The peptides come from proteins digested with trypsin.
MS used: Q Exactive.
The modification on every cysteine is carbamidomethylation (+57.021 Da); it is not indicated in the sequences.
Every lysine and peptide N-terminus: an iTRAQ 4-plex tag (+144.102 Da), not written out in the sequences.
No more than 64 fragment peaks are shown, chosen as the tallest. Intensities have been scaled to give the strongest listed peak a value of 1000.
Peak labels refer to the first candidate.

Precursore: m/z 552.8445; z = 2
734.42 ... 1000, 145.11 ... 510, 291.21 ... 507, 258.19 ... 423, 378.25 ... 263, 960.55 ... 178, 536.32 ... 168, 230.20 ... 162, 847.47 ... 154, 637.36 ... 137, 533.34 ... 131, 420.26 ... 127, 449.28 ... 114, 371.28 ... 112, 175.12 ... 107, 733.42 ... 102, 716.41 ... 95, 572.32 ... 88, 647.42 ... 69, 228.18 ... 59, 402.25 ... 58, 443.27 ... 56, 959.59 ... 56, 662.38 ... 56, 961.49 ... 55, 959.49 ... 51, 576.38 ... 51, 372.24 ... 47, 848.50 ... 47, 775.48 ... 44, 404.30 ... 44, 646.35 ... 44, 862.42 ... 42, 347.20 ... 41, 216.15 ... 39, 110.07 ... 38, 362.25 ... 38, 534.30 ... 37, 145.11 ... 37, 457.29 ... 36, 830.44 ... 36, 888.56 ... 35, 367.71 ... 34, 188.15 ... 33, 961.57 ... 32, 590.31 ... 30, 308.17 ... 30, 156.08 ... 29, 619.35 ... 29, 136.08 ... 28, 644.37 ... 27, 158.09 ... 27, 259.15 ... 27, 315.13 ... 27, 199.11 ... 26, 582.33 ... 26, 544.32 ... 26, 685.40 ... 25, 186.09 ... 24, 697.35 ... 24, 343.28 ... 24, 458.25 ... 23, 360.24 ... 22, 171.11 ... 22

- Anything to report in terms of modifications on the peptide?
  No modification to report.

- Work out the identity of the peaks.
  291.21 y1, 378.25 y2, 449.28 y3, 536.32 y4, 637.36 y5, 734.42 y6, 367.71 y6^2+, 258.19 b1, 371.28 b2, 360.24 y2-18, 619.35 y5-18, 716.41 y6-18, 230.20 a1, 343.28 a2, 171.11 int. PT-28, 199.11 int. PT, 145.11 tag ion

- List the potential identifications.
  IIPTSASK
Chance of being right: 99%
Other candidates: -

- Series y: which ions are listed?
  y1, y2, y3, y4, y5 and y6.